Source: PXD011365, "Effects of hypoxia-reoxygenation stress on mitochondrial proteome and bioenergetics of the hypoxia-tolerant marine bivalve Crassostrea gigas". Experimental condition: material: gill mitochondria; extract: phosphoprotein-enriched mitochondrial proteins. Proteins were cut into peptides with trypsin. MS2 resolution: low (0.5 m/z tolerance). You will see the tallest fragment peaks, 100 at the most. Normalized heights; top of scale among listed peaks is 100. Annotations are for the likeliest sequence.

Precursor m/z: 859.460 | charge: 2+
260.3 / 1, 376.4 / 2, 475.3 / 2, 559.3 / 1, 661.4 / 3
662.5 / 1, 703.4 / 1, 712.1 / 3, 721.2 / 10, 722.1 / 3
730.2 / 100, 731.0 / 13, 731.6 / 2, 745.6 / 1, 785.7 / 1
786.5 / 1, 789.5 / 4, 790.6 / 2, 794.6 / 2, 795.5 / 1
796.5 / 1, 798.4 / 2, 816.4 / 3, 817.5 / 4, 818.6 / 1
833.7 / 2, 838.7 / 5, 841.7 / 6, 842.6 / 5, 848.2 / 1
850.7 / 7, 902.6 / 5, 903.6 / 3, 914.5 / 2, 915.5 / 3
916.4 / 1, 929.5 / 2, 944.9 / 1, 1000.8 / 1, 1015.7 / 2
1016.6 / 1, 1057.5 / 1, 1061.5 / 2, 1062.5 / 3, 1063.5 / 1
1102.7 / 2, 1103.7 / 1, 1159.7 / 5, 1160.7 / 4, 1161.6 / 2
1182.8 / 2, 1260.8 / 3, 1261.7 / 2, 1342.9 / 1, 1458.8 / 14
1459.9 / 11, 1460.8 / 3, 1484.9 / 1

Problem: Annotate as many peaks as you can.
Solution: {"475.3": "y5+", "661.4": "y7+ +SV", "789.5": "y8+ +Q", "902.6": "y9+ +I", "1159.7": "y12+ +GSL", "1260.8": "y13+ +T", "1458.8": "y15+ +PT", "730.2": "y15++", "816.4": "b8+", "929.5": "b9+ +I", "1484.9": "b15+", "721.2": "y15-H2O++", "850.7": "prec-H2O++", "662.5": "y7+ isotope", "790.6": "y8+ isotope", "903.6": "y9+ isotope", "1160.7": "y12+ isotope", "1261.7": "y13+ isotope", "1459.9": "y15+ isotope"}

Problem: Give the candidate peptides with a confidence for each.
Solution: MQPTTGSLIQSVVAASK - 99%

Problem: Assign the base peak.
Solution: The ion observed at m/z 730.2 is y15++. It represents the last 15 residues (PTTGSLIQSVVAASK), charge 2+.